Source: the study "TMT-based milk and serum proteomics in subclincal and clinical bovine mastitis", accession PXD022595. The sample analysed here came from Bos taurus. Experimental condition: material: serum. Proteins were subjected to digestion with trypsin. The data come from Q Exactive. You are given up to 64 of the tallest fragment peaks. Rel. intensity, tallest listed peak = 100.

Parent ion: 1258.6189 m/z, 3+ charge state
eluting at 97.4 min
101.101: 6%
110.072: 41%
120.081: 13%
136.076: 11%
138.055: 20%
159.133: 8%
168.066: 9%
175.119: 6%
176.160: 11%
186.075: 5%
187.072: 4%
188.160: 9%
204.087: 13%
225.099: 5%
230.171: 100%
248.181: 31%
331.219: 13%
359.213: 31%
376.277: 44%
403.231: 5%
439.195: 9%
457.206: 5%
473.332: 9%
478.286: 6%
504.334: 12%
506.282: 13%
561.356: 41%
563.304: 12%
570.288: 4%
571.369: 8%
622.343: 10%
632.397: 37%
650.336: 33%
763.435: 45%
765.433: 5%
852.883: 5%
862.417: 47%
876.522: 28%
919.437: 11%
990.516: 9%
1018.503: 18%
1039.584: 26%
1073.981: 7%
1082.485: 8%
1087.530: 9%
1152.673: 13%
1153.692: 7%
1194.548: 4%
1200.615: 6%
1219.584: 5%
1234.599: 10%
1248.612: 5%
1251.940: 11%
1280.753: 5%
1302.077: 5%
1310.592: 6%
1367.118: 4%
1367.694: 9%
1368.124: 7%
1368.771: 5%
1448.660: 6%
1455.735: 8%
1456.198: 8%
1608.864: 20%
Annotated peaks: 110.072 imm. H, 120.081 imm. F, 136.076 imm. Y, 187.072 internal DA, 225.099 internal HS, 230.171 whole tag, 331.219 a1, 359.213 b1, 376.277 y1, 439.195 internal HSVD, 457.206 internal PGSSQ, 478.286 a2, 504.334 y2, 506.282 b2, 561.356 y3, 563.304 b3, 570.288 internal PGSSQL, 622.343 a4, 632.397 y4, 650.336 b4, 763.435 y5, 862.417 b6, 876.522 y6, 919.437 b7, 990.516 a8, 1018.503 b8, 1039.584 y7, 1152.673 y8, 1234.599 b10, 1608.864 y13
Call: [TMT6plex]-EFGSPDGVCLHSVDAAFTCPGSSQLYIMAGQK[TMT6plex] [secure, 99%]
Formula: C160[13C]8H259N39[15N]2O51S3; Calculated monoisotopic mass: 3772.8305 Da; Mass error: +1.2 ppm; Explained intensity: 71%; Bond coverage: 17 of 31; Protein: Hemopexin (HPX, Q3SZV7); Protein positions: 341-372; Measured neutral mass: 3772.835 Da